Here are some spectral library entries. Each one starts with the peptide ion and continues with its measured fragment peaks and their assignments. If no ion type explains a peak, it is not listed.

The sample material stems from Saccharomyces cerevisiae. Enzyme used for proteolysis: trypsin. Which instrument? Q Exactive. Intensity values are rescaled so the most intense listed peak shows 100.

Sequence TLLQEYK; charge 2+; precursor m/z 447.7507
74.060	19	a1
84.044	8	imm(E-H2O)
84.081	16	imm(K-NH3)
86.097	100	imm(L/I)
101.071	10	imm(Q)
102.055	6	imm(E)
129.102	15	y1-H2O
130.086	7	y1-NH3
136.075	8	imm(Y)
147.112	13	y1
187.143	67	a2
215.138	12	b2
310.173	9	y2
371.191	8	internal LQE
550.249	6	y4-NH3
567.273	5	y4
680.357	20	y5
Certainty: confident

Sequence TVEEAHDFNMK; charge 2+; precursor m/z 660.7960
110.071	9	imm(H)
129.102	36	y1-H2O
130.086	18	y1-NH3
147.113	47	y1
173.128	100	a2
201.123	35	b2
487.213	21	y8-H2O++
539.261	7	y4
654.287	9	y5
791.345	16	y6
862.383	18	y7
991.420	7	y8
1120.467	27	y9
Certainty: confident

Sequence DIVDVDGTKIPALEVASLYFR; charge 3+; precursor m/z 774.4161
169.097	19	internal PA
175.119	18	y1
201.123	98	a2
215.102	11	internal VD
229.118	67	b2
243.133	11	internal LE
322.187	9	y2
328.186	17	b3
411.224	18	internal PALE
443.213	23	b4
485.248	22	y3
598.337	14	y4
685.365	56	y5
756.400	74	y6
855.469	34	y7
984.511	30	y8
1056.552	29	b10
1097.587	16	y9
1224.650	14	b12
1265.687	100	y11
1378.779	9	y12
Certainty: confident